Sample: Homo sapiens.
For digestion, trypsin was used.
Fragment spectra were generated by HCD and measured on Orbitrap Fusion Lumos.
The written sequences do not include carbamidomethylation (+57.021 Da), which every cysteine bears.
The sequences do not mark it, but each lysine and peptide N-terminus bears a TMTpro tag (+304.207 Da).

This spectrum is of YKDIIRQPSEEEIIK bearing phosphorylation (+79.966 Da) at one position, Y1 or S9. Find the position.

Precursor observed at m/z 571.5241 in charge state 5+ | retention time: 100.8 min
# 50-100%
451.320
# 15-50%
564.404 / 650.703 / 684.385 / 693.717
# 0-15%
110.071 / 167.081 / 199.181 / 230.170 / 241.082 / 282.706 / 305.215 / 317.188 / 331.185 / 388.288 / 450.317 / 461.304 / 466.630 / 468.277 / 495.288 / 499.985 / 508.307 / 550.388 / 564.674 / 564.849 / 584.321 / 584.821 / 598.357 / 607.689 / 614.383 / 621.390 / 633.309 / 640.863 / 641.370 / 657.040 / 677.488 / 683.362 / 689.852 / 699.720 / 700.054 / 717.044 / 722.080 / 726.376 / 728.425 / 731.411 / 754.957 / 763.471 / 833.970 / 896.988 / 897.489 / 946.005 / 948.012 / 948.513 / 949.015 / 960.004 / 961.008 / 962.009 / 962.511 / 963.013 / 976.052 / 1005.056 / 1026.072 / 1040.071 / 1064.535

What is seen for b6+++ at 466.630, b3++ at 508.307 and b7++ at 763.471 fits S9 and does not fit Y1. Assigned site S9: YKDIIRQPS(ph)EEEIIK.

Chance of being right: 99%
Identified fragments: 451.320 y1 | 564.404 y2 | 282.706 y2++ | 677.488 y3 | 468.277 b1 | 508.307 b3++ | 564.849 b4++ | 621.390 b5++ | 466.630 b6+++ | 763.471 b7++ | 683.362 b11+++ | 726.376 b12+++ | 754.957 b7-NH3++ | 1040.071 b12-H3PO4++ | 305.215 intact tag